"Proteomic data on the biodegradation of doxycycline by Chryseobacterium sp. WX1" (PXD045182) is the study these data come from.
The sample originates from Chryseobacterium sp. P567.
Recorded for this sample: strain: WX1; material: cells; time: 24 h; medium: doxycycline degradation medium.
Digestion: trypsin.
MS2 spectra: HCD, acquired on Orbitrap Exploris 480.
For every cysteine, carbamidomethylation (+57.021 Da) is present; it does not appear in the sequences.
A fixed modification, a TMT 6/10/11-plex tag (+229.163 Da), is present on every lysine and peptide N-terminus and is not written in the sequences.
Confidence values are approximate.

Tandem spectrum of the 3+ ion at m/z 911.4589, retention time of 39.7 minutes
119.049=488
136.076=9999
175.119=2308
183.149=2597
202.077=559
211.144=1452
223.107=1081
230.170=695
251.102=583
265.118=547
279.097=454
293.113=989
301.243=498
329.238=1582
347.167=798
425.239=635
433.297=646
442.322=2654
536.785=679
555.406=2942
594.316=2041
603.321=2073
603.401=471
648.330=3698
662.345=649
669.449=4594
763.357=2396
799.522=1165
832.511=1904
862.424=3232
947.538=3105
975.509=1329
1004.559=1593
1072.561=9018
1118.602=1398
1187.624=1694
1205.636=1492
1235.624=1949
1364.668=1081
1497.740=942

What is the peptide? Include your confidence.
VILNYDGNSYEYPIVDSTIGDR
Confidence in the match: 99%

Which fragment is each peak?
[(136.076, "immonium Y"), (1072.561, "y10+"), (669.449, "b4+"), (648.330, "y6+"), (862.424, "y8+"), (947.538, "b6+"), (555.406, "b3+"), (442.322, "b2+"), (183.149, "internal PI-CO"), (763.357, "y7+"), (175.119, "y1+"), (1235.624, "y11+"), (832.511, "b5+"), (1187.624, "b9-H2O+"), (1004.559, "b7+"), (329.238, "b1+"), (1205.636, "b9+"), (211.144, "internal PI"), (1118.602, "b8+"), (975.509, "y9+"), (1364.668, "y12+"), (223.107, "internal SY-CO"), (293.113, "internal YE"), (1497.740, "b11+"), (347.167, "y3+"), (230.170, "intact tag"), (536.785, "y10++"), (425.239, "internal PIVD"), (251.102, "internal SY"), (265.118, "internal YE-CO"), (301.243, "a1+"), (279.097, "internal YD")]

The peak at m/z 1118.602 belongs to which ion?
That's b8+ at m/z 1118.602, in other words the first 8 residues (VILNYDGN), charge 1+.

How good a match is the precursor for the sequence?
The theoretical value, m/z 911.4587, yields a relative error of +0.2 ppm.

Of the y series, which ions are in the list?
y1, y3, y6, y7, y8, y9, y10, y11 and y12.